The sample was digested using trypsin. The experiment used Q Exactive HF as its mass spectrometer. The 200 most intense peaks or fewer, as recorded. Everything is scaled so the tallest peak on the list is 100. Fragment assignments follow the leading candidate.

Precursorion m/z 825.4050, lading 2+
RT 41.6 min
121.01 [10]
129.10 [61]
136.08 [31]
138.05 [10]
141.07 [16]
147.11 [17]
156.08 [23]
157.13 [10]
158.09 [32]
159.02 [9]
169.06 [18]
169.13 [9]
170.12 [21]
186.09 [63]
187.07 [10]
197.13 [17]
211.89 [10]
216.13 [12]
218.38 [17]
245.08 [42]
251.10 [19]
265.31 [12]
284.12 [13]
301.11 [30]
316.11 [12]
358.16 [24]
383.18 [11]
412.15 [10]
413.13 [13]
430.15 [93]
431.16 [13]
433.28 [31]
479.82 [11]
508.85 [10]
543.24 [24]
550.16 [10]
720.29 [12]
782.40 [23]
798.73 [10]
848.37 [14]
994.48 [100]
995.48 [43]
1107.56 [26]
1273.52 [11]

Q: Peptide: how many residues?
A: Number of residues: 15.

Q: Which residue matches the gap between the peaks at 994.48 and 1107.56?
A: The spacing of 113.08 matches leucine or isoleucine (L/I), whose residue mass is 113.08.

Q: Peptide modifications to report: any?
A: No, none.

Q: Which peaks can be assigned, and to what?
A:
mz,ion
129.10,y1-H2O
136.08,imm(Y)
147.11,y1
158.09,a2
169.06,b2-NH3
186.09,b2
187.07,int. AD
216.13,int. SK
245.08,int. DE
284.12,int. PDA
301.11,b3
316.11,int. ADE
358.16,int. DEI
412.15,b4-H2O
413.13,b4-NH3
430.15,b4
433.28,y4
543.24,b5
782.40,y7
994.48,y9
995.48,y9 M+1
1107.56,y10

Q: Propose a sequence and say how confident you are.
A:
1) NADEIIPDAYDASKK 99%

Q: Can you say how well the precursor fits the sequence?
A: The calculated m/z equals 825.4045; accordingly, the error equals +0.6 ppm.

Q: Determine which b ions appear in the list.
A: b2, b3, b4 and b5.

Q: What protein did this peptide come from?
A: Catalase-peroxidase (katG, Q7Z7W6, Aspergillus fumigatus), residues 370 to 384.

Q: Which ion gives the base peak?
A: What appears at m/z 994.48 is y9, namely the last 9 residues (PDAYDASKK), charge 1+.